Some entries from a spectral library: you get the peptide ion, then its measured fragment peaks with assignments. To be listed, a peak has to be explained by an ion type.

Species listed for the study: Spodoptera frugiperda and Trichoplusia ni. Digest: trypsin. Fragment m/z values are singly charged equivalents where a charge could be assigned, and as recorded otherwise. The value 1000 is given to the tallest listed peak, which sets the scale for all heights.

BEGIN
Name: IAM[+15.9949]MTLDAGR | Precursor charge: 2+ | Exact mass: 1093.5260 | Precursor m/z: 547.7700
| Product m/z | INTENSITY | assignment |
| --- | --- | --- |
| 129.066 | 83 | internal AG |
| 157.134 | 391 | a2 |
| 158.092 | 98 | y1-NH3 |
| 175.119 | 265 | y1 |
| 185.129 | 423 | b2 |
| 187.072 | 203 | internal DA |
| 219.080 | 203 | internal AM[+15.9949] |
| 232.140 | 93 | y2 |
| 244.093 | 285 | internal DAG |
| 268.166 | 141 | b3-CH4SO |
| 279.085 | 201 | internal M[+15.9949]M |
| 303.178 | 952 | y3 |
| 332.163 | 247 | b3 |
| 418.206 | 314 | y4 |
| 531.289 | 357 | y5 |
| 614.324 | 65 | y6-H2O |
| 632.336 | 782 | y6 |
| 745.364 | 119 | y7-H2O |
| 763.376 | 1000 | y7 |
| 846.414 | 552 | y8-CH4SO |
| 892.402 | 58 | y8-H2O |
| 910.410 | 114 | y8 |
| 917.450 | 463 | y9-CH4SO |
| 981.450 | 89 | y9 |
END
Probability: 0.99

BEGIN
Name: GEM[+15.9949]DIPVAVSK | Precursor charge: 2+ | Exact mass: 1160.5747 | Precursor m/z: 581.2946
| Product m/z | INTENSITY | assignment |
| --- | --- | --- |
| 129.102 | 42 | y1-H2O |
| 147.113 | 59 | y1 |
| 159.076 | 65 | a2 |
| 187.073 | 27 | b2 |
| 197.129 | 37 | internal PV |
| 234.145 | 158 | y2 |
| 263.070 | 145 | internal M[+15.9949]D |
| 268.166 | 62 | internal PVA |
| 333.216 | 37 | y3 |
| 367.233 | 69 | internal PVAV |
| 376.154 | 61 | internal M[+15.9949]DI |
| 404.251 | 61 | y4 |
| 449.134 | 131 | b4 |
| 600.373 | 1000 | y6 |
| 713.452 | 53 | y7 |
| 828.487 | 162 | y8 |
| 975.524 | 42 | y9 |
END
Probability: 0.99

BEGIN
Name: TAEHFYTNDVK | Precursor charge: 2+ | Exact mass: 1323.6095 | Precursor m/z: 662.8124
| Product m/z | INTENSITY | assignment |
| --- | --- | --- |
| 129.103 | 192 | y1-H2O |
| 130.086 | 202 | y1-NH3 |
| 145.098 | 197 | a2 |
| 147.113 | 632 | y1 |
| 173.092 | 276 | b2 |
| 246.181 | 716 | y2 |
| 331.127 | 124 | internal TND |
| 411.202 | 195 | a4 |
| 439.196 | 375 | b4 |
| 558.269 | 103 | a5 |
| 586.269 | 370 | b5 |
| 739.365 | 326 | y6 |
| 886.445 | 887 | y7 |
| 1023.500 | 681 | y8 |
| 1079.456 | 1000 | b9 |
END
Probability: 0.99

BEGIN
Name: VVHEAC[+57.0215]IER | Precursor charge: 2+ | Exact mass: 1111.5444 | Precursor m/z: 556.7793
| Product m/z | INTENSITY | assignment |
| --- | --- | --- |
| 171.149 | 53 | a2 |
| 175.119 | 57 | y1 |
| 267.108 | 49 | internal HE |
| 336.205 | 77 | b3 |
| 648.310 | 248 | y5 |
| 777.353 | 306 | y6 |
| 914.416 | 1000 | y7 |
END
Probability: 0.99

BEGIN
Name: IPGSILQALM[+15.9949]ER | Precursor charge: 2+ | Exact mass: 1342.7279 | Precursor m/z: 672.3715
| Product m/z | INTENSITY | assignment |
| --- | --- | --- |
| 175.119 | 50 | y1 |
| 183.149 | 552 | a2 |
| 211.144 | 1000 | b2 |
| 224.103 | 39 | internal PGS-H2O |
| 242.114 | 155 | internal PGS |
| 327.203 | 270 | a4 |
| 337.187 | 163 | b4-H2O |
| 355.198 | 225 | b4 |
| 371.229 | 56 | internal GSIL |
| 440.288 | 109 | a5 |
| 450.272 | 51 | b5-H2O |
| 451.200 | 36 | y3 |
| 468.284 | 116 | b5 |
| 564.281 | 76 | y4 |
| 571.321 | 76 | y5-CH4SO |
| 596.339 | 47 | internal PGSILQ |
| 606.823 | 54 | y11-H2O^2 |
| 635.320 | 299 | y5 |
| 699.376 | 200 | y6-CH4SO |
| 763.378 | 427 | y6 |
| 812.462 | 284 | y7-CH4SO |
| 876.462 | 519 | y7 |
| 989.542 | 126 | y8 |
| 1012.574 | 71 | y9-CH4SO |
| 1069.603 | 300 | y10-CH4SO |
| 1076.576 | 145 | y9 |
| 1133.599 | 414 | y10 |
| 1166.653 | 456 | y11-CH4SO |
| 1230.651 | 938 | y11 |
END
Probability: 0.99

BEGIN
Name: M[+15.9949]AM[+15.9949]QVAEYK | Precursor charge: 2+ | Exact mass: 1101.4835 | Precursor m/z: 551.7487
| Product m/z | INTENSITY | assignment |
| --- | --- | --- |
| 129.102 | 120 | y1-H2O |
| 136.076 | 151 | imm(Y) |
| 147.113 | 512 | y1 |
| 191.085 | 534 | a2 |
| 219.080 | 298 | b2 |
| 310.176 | 1000 | y2 |
| 439.222 | 255 | y3 |
| 510.256 | 610 | y4 |
| 609.326 | 200 | y5 |
| 720.366 | 183 | y6-NH3 |
| 737.374 | 179 | y6 |
| 884.425 | 529 | y7 |
END
Probability: 0.99